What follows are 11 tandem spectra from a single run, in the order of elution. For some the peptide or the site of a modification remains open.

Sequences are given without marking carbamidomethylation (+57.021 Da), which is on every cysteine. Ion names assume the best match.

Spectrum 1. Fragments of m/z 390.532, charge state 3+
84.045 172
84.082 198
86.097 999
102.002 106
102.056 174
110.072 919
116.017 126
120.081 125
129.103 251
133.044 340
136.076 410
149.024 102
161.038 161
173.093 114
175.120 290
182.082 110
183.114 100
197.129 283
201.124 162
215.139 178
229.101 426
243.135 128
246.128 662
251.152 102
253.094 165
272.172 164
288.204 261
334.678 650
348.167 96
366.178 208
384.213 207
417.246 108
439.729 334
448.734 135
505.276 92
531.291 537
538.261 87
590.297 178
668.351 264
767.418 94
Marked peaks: y1 +R at 175.120, y2 +L at 288.204, y3 +E at 417.246, y4 +N at 531.291, y5 +H at 668.351, y5 2+ at 334.678, y6 +V at 767.418, y6 2+ at 384.213, y7 2+ +E at 448.734, y8 2+ +I at 505.276, y7-H2O 2+ at 439.729, a1 at 133.044, a2 at 246.128, internal-IE-CO at 215.139, internal-IE at 243.135, internal-EVH-H2O at 348.167, internal-EVH at 366.178, immonium E-H2O at 84.045, immonium L/I at 86.097, immonium E at 102.056, immonium H at 110.072
Proposed peptide: CIEVHNELR 99%
Share of listed intensity explained: 67%; From protein: SCP domain-containing protein (NEMVEDRAFT_v1g214210, A7SLP0); Measured neutral mass: 1168.574 Da

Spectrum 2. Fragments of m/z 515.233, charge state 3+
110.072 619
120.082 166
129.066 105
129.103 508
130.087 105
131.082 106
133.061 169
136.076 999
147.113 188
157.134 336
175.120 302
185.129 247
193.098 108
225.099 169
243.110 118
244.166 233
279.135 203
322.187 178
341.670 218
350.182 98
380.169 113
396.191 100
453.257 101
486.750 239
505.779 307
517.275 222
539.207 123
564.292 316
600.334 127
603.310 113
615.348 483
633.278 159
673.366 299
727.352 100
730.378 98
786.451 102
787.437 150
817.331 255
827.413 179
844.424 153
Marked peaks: y2 +PY at 279.135, y7 at 817.331, b2 +AL at 185.129, b3 +H at 322.187, b6 +GGQ at 564.292, b7 +Y at 727.352, b12 2+ at 633.278, a2 at 157.134, internal-GGQ at 243.110, internal-HGGQ at 380.169, internal-PSHCG at 539.207, immonium H at 110.072, immonium Y at 136.076
Proposed peptide: ALHGGQYPSHCGPY 75% / another sequence or form 25%
Measured neutral mass: 1542.677 Da

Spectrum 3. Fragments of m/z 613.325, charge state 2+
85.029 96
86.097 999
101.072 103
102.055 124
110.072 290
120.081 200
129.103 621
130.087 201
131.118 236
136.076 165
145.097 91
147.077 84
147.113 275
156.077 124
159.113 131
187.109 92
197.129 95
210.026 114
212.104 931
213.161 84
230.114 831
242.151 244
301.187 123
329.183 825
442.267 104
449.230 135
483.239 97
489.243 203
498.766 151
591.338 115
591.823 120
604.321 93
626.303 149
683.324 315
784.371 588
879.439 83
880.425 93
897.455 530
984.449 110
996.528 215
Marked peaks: y1 +K at 147.113, y5 at 489.243, y6 +H at 626.303, y7 +G at 683.324, y8 +T at 784.371, y9 +L at 897.455, y9 2+ at 449.230, y10 +V at 996.528, y10 2+ at 498.766, b2 +[Carbamyl]-SV at 230.114, b3 +V at 329.183, b4 +L at 442.267, y1-H2O at 129.103, y1-NH3 at 130.087, y9-H2O at 879.439, y9-NH3 at 880.425, b2-H2O at 212.104, a3 at 301.187, internal-VL at 213.161, immonium L/I at 86.097, immonium H at 110.072
Proposed peptide: [Carbamyl]-SVVLTGHGGNNK 85% / another sequence or form 15%
Share of listed intensity explained: 76%; From protein: Enoyl reductase (ER) domain-containing protein (NEMVEDRAFT_v1g86996, A7RMP3); Measured neutral mass: 1224.635 Da

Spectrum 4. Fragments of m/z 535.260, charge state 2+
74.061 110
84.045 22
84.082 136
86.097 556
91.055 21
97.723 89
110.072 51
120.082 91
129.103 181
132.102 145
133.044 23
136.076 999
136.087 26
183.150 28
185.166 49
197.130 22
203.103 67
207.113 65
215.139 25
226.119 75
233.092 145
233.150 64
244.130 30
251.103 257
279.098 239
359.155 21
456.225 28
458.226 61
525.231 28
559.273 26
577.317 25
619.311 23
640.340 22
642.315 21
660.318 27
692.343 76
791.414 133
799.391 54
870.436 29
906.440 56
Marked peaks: y1 +L at 132.102, y2 +T at 233.150, y5 +KDT at 577.317, y6 +D at 692.343, y7 +V at 791.414, y8 +D at 906.440, b2 +YD at 279.098, y2-H2O at 215.139, a2 at 251.103, internal-TT at 203.103, internal-DK at 244.130, internal-DKD at 359.155, internal-DVDK at 458.226, immonium T at 74.061, immonium K-NH3 at 84.082, immonium L/I at 86.097, immonium Y at 136.076
Proposed peptide: YDVDKDTTL 99%
Share of listed intensity explained: 72%; From protein: Voltage-dependent anion-selective channel protein 2 (NEMVEDRAFT_v1g194326, A7SWS9); Measured neutral mass: 1068.505 Da

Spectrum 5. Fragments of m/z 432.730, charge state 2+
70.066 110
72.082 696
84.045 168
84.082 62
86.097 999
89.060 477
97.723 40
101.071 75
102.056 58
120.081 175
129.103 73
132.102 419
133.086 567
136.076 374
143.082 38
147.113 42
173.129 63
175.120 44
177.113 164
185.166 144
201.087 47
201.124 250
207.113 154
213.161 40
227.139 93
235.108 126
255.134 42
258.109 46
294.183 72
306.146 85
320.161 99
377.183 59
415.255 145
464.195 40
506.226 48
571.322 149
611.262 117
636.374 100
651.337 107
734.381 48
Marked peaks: y1 +L at 132.102, b2 +AY at 235.108, b3 +A at 306.146, b4 +A at 377.183, b5 +E at 506.226, y2-H2O at 213.161, a2 at 207.113, internal-AA at 143.082, internal-AE at 201.087, internal-EQ at 258.109, immonium V at 72.082, immonium E-H2O at 84.045, immonium L/I at 86.097, immonium Q at 101.071, immonium E at 102.056, immonium Y at 136.076
Proposed peptide: AYAAEQVL 70% / another sequence or form 30%
Measured neutral mass: 863.445 Da

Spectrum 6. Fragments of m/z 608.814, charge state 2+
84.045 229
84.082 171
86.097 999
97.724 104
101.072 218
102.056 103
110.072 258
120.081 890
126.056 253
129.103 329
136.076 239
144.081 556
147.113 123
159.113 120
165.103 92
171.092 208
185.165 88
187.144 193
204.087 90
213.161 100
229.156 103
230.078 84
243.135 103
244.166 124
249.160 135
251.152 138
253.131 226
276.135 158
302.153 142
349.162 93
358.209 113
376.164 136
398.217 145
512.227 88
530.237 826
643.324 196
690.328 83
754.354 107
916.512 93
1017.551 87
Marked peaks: y3 +HGY at 376.164, y5 +PG at 530.237, y6 +L at 643.324, y7-NH3 at 754.354, internal-FQ at 276.135, internal-PGHG at 349.162, immonium Q-NH3 at 84.045, immonium L/I at 86.097, immonium Q at 101.072, immonium H at 110.072, immonium F at 120.081, immonium Y at 136.076
Proposed peptide: LGFQQLPGHGY 70% / another sequence or form 30%
Measured neutral mass: 1215.613 Da

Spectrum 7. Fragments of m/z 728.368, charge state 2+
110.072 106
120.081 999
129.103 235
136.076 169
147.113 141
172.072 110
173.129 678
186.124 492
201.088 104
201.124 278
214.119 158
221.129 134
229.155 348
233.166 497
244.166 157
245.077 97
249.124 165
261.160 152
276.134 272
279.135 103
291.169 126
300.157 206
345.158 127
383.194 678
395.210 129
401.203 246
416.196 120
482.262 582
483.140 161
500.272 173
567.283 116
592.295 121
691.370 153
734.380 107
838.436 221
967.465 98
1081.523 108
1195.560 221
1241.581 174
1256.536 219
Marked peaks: y1 +K at 147.113, y3 +SG at 291.169, y6 +DSV at 592.295, y7 +V at 691.370, y8 +F at 838.436, y9 +E at 967.465, y10 +N at 1081.523, y11 +N at 1195.560, b2 +FI at 261.160, y1-H2O at 129.103, y2-H2O at 186.124, a2 at 233.166, internal-VDSV at 401.203, immonium F at 120.081
Proposed peptide: FINNEFVDSVSGK 99%
Share of listed intensity explained: 40%; From protein: Aldehyde dehydrogenase domain-containing protein (NEMVEDRAFT_v1g245626, A7SJA5); Measured neutral mass: 1454.721 Da

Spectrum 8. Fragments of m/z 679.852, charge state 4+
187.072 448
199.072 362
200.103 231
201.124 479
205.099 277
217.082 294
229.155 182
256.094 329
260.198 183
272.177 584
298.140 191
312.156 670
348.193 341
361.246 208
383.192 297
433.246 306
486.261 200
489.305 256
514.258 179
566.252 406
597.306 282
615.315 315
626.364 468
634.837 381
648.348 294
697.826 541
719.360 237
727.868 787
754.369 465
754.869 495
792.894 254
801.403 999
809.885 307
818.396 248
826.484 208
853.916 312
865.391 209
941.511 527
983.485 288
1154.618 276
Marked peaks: y2 +LK at 260.198, y3 +T at 361.246, y4 +Q at 489.305, y5 +H at 626.364, y7 +TV at 826.484, y8 +D at 941.511, y11 +GGV at 1154.618, y12 2+ +N at 634.837, y14 2+ +GE at 727.868, y15 2+ +F at 801.403, b5 at 615.315, y14-NH3 2+ at 719.360, y15-NH3 2+ at 792.894, b5-H2O at 597.306, b9-H2O at 983.485, a2 at 272.177, internal-GE at 187.072, internal-DT-H2O at 199.072, internal-TV at 201.124, internal-FG at 205.099, internal-DT at 217.082, internal-SIF at 348.193
Proposed peptide: WIDTVLGESIFGENGGVDTVHQTLK with an M+1 precursor 90%
Share of listed intensity explained: 59%; From protein: Calponin-homology (CH) domain-containing protein (NEMVEDRAFT_v1g88915, A7RPB8); Measured neutral mass: 2715.379 Da (M+1 peak)

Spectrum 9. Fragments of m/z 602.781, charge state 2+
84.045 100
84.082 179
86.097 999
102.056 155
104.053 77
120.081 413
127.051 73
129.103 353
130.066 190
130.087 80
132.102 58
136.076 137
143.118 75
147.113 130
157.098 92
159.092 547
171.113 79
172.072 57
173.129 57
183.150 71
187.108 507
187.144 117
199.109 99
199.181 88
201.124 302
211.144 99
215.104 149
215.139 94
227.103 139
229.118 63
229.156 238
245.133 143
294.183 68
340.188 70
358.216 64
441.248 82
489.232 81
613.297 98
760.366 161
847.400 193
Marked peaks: y1 +K at 147.113, y2 +F at 294.183, y3 +F at 441.248, y5 +GD at 613.297, y6 +F at 760.366, y7 +S at 847.400, b2 +GN at 172.072, y1-H2O at 129.103, y1-NH3 at 130.087, immonium K-NH3 at 84.082, immonium F at 120.081, immonium W at 159.092
Proposed peptide: GNWSFGDFFK 99%
Share of listed intensity explained: 35%; From protein: Alanine--tRNA ligase (NEMVEDRAFT_v1g189992, A7SHU9); Measured neutral mass: 1203.547 Da

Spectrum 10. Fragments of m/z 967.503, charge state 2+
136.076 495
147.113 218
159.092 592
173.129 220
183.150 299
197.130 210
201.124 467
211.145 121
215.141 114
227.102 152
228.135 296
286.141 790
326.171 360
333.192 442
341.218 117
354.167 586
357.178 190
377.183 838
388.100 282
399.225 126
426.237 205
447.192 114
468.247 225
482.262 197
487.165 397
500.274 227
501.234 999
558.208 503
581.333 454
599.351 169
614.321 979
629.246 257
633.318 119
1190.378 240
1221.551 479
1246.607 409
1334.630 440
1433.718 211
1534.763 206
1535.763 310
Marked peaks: y1 +K at 147.113, y2 +W at 333.192, y4 +NW at 633.318, y9 at 1221.551, y10 +I at 1334.630, y11 +V at 1433.718, y12 +T at 1534.763, b3 +GDI at 286.141, b4 +L at 399.225, b5 +T at 500.274, b6 +V at 599.351, b5-H2O at 482.262, b6-H2O at 581.333, immonium W at 159.092, y12 isotope at 1535.763
Proposed peptide: GDILTVISKEEDNWWK with an M+1 precursor 99%
Share of listed intensity explained: 35%; From protein: Crk-like protein (NEMVEDRAFT_v1g233027, A7SCW1); Measured neutral mass: 1932.991 Da (M+1 peak)

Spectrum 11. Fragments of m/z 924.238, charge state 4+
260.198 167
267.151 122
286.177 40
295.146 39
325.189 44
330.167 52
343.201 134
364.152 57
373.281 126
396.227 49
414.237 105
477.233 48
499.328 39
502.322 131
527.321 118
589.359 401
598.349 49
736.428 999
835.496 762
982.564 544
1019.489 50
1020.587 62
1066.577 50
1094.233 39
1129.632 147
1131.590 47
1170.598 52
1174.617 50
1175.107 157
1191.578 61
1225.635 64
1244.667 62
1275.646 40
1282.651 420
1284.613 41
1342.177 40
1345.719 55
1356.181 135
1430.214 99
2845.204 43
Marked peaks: y2 +LK at 260.198, y3 +L at 373.281, y4 +E at 502.322, y5 +S at 589.359, y6 +F at 736.428, y7 +V at 835.496, y8 +F at 982.564, y9 +F at 1129.632, y10 +D at 1244.667, y11 +T at 1345.719, b3 +ALT at 286.177, b4 +Q at 414.237, b5 +L at 527.321, b19 2+ at 1066.577, b21 2+ +SE at 1174.617, b23 2+ +TD at 1282.651, b24 2+ +F at 1356.181, y17-NH3 2+ at 1019.489, b4-H2O at 396.227, a5 at 499.328, internal-FF-CO at 267.151, internal-FF at 295.146, internal-LTQ-H2O at 325.189, internal-SEL at 330.167, internal-LTQ at 343.201, internal-TDF at 364.152, internal-FSEL at 477.233
Proposed peptide: ALTQLAEVEEKIEALHVEQSETDFFVFSELLK with an M+1 precursor 90%
Share of listed intensity explained: 86%; From protein: Sorting nexin-2 (NEMVEDRAFT_v1g134716, A7SW17); Measured neutral mass: 3692.923 Da (M+1 peak)

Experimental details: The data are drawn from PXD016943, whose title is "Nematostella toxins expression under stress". Organism(s): Nematostella vectensis. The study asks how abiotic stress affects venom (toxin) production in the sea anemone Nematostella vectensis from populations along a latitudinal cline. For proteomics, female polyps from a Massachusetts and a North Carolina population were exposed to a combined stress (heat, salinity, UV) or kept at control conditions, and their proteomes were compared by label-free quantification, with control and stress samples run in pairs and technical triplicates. Conditions of this sample: material: whole polyps (3 females pooled); strain: North Carolina population; treatment: control (20 °C, normal conditions). Peptides were generated by digestion with trypsin. Mass spectrometer: Q Exactive. Fragmentation method: HCD.